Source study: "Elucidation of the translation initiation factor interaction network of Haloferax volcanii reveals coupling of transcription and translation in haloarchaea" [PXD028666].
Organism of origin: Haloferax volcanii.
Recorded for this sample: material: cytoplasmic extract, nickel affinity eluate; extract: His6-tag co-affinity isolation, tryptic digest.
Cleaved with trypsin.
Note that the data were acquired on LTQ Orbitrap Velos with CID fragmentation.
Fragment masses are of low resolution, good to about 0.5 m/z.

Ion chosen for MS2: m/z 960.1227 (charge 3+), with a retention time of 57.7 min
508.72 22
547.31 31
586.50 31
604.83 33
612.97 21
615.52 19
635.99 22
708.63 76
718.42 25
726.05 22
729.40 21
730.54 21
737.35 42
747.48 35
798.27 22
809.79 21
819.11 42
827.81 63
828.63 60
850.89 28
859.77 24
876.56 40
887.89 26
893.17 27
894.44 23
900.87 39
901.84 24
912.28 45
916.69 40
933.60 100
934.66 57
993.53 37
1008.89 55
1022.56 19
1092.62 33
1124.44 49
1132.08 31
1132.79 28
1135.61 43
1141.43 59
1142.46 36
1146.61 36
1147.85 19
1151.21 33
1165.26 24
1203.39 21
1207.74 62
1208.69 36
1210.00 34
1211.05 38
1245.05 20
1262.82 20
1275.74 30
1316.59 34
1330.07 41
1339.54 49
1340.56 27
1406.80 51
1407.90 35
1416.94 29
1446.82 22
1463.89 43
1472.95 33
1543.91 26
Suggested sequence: TVEMHHEEVDQAGPGDNVGFNVRGVGK
Estimated probability: 0.99
Close rivals: none in contention
PTMs: none; Mass error: -0.0 ppm; Share of listed intensity explained: 45%; Cleavages seen: 16 of 26; Measured neutral mass: 2877.346 Da; Residues whose order the peaks leave open: T1-V2, H6-E8, P14-G15, N17-V18, V22-K27
Peak labels: y9 933.60; y14 2+ 708.63; b10 1207.74; y22 2+ 1141.43; y9 isotope 934.66; b12 1406.80; y25 2+ 1339.54; b13 1463.89; y15 2+ 737.35; y8 876.56; b8 993.53; y11 1146.61; b10 isotope 1208.69; b12 isotope 1407.90; y23 2+ 1210.00; b9 1092.62; y15 1472.95; b21 2+ 1132.79; y24 3+ 850.89; y16 1543.91; b24 3+ or y8-NH3 859.77; y18 2+ 894.44; b15 2+ 809.79; y7 729.40; y6 615.52